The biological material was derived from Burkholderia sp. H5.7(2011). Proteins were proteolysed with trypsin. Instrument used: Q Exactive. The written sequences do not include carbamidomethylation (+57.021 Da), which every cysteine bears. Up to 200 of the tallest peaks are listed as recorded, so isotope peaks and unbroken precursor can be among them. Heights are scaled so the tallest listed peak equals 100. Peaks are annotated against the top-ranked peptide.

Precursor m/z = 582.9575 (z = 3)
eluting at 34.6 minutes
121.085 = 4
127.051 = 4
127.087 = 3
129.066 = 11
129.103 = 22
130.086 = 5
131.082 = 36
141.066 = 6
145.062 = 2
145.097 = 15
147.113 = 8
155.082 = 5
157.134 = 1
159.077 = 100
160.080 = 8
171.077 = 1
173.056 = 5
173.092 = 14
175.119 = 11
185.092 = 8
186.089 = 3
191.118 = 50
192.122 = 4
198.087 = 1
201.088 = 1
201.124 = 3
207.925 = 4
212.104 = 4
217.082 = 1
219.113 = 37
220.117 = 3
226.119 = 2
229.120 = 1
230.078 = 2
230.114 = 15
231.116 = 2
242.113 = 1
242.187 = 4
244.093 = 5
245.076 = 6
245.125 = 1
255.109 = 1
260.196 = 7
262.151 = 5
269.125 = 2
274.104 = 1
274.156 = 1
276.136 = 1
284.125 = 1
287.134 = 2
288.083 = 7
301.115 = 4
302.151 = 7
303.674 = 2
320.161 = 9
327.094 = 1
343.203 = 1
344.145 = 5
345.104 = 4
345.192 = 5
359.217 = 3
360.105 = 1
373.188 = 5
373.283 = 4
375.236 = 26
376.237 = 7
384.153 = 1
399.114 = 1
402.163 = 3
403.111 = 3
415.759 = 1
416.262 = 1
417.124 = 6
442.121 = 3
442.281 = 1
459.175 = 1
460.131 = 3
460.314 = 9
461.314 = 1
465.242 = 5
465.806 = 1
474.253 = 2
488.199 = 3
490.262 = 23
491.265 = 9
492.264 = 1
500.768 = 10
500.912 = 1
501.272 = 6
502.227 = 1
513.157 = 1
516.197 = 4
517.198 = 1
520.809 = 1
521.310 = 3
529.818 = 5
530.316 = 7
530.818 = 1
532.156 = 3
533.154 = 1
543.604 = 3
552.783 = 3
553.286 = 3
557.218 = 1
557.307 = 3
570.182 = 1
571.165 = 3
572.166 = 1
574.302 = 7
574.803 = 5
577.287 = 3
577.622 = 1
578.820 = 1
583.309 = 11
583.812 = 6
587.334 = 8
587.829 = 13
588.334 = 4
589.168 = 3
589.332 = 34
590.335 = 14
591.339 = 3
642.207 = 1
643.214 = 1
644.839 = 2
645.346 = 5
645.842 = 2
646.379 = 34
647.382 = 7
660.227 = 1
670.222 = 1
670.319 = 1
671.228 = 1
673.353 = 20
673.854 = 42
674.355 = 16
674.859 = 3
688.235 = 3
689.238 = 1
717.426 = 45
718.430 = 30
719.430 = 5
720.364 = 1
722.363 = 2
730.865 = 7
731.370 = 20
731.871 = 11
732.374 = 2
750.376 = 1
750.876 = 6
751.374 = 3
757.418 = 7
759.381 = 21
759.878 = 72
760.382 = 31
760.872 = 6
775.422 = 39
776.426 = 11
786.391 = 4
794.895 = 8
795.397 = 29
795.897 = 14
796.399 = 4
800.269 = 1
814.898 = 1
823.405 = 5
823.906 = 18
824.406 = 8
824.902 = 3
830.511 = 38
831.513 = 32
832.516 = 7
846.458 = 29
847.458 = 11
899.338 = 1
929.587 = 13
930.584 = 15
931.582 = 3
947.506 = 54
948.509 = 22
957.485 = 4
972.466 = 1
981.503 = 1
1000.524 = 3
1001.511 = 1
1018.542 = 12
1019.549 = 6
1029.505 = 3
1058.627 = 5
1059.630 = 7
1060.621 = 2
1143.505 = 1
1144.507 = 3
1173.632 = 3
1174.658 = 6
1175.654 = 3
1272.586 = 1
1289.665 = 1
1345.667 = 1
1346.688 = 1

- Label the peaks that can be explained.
  b2 159.077, y6 717.426, y7 830.511, a2 131.082, y5 589.332, y7 13C 831.513, y6 13C 718.430, y3 375.236, y4 490.262, y14²⁺ 759.381, y12²⁺ 673.353, b3 230.114, y8 13C 930.584, y5 13C 590.335, y8 929.587, y1 175.119, y4 13C 491.265, b2 13C 160.080, y10²⁺ 587.334, y15²⁺ 794.895, int(DGD) 288.083, y3 13C 376.237, y13²⁺ 730.865, y7 13C2 832.516, b2-H2O 141.066, int(GDDE) 417.124, y6 13C2 719.430, int(DEV) 344.145, int(AGD) 244.093, y16²⁺ 823.405, y2 262.151, y9 1058.627, y9²⁺ 529.818, int(GAGD) 301.115, b3-H2O 212.104, int(GDGD) 345.104, y6²⁺ 359.217, y8 13C2 931.582, int(GAG) 186.089, b5 402.163, y5 13C2 591.339, int(DGDD) 403.111, b3 13C 231.116, b4-H2O 269.125, b4 287.134, y11²⁺ 644.839, int(GDG) 230.078, y7²⁺ 415.759, y2-NH3 245.125, b9-H2O 800.269, int(DDE) 360.105, b8-H2O 671.228, y7²⁺ 13C 416.262, int(DDEV) 459.175, y4 13C2 492.264, y16-NH3²⁺ 814.898, y14-H2O²⁺ 750.376, y10-NH3²⁺ 578.820, b5-H2O 384.153, b10-H2O 899.338, y9-H2O²⁺ 520.809

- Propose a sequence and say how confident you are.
  TGAGDGDDEVIKVDLSR [very strong, 99%]
Probably mixed in: FATAEGESLLK [z=2] - y1 147.113, b2 219.113, y2 260.196, b3 320.161, y3 373.283, y4 460.314, y6 646.379, y7 775.422, y8 846.458, y9 947.506, y10 1018.542